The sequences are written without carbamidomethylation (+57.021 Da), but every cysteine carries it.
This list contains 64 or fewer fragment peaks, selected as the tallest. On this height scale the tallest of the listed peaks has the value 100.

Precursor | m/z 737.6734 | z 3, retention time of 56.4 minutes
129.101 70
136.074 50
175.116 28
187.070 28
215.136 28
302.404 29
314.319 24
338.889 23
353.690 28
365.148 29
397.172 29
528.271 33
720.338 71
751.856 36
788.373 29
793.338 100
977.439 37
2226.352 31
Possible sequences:
1) KQEAAPYMGIDDVPDYNER, weak, 60%
Matched peaks:
Y immonium	136.074
y1	175.116
y6²⁺	397.172
b5	528.271
y6	793.338

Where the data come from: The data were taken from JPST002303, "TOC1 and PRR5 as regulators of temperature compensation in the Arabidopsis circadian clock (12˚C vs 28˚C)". Derived from Arabidopsis thaliana. enzyme=trypsin. Acquisition: HCD on Orbitrap Exploris 480.